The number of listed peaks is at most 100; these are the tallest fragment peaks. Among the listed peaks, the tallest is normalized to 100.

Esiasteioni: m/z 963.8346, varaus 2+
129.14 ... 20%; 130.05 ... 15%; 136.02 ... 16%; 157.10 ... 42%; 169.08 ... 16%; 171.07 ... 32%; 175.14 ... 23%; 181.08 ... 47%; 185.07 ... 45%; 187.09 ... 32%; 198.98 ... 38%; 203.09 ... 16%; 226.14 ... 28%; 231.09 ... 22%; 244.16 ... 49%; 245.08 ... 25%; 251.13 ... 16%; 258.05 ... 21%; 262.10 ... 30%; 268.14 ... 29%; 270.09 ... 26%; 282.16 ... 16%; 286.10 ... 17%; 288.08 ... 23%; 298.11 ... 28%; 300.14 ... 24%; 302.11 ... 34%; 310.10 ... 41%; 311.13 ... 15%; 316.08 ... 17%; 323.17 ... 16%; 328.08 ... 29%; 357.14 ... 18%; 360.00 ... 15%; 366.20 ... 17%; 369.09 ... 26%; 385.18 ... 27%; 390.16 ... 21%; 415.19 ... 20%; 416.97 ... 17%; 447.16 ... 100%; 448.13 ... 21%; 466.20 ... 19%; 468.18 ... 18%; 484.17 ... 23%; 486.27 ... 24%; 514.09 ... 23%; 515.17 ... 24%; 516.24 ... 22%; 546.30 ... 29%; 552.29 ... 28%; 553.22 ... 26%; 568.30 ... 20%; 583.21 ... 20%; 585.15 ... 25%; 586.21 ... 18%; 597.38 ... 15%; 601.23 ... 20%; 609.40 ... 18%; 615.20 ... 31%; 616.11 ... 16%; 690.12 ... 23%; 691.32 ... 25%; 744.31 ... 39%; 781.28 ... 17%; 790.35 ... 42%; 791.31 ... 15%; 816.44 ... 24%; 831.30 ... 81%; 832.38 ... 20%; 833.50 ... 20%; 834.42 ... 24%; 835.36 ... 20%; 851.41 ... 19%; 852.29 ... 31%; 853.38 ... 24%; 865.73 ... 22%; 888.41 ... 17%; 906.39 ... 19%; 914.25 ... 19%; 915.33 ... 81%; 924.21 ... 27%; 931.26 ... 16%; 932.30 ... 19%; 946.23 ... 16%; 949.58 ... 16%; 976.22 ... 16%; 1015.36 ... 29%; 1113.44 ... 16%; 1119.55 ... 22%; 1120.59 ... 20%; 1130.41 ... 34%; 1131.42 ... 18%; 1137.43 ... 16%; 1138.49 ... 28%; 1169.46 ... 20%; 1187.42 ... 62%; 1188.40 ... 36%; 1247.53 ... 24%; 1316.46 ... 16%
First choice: LADDEGDS[Phospho]DSES[Phospho]VGQSR
P(correct): 0.90
Alternatives: -
Modifications: phosphorylation on S8 and phosphorylation on S12
Calculated monoisotopic mass: 1925.6565 Da
Intensity explained: 28%
Protein's organism: Mus musculus
What each peak is: y1+ = 175.14, y2+ = 262.10, y3+ = 390.16, y4+ = 447.16, y5+ = 546.30, b2+ = 185.07, b3+ = 300.14, b4+ = 415.19, b6+ = 601.23, y6-H3PO4+ = 615.20, y7-H3PO4+ = 744.31, y8-H3PO4+ = 831.30, y9-H3PO4+ = 946.23, y10-H3PO4+ = 1113.44, b3-H2O+ = 282.16, b6-H2O+ = 583.21, a2+ = 157.10, prec-H3PO4++ = 915.33, y4+ M+1 = 448.13, y6-H3PO4+ M+1 = 616.11, y8-H3PO4+ M+1 = 832.38

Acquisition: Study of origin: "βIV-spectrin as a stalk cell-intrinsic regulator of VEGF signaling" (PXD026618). Species sampled: Mus musculus. The sample: material: endothelial cells; extract: phosphopeptide enrichment, TiO2. Instrument = Orbitrap Fusion Lumos. Fragment m/z values are accurate only to about 0.5.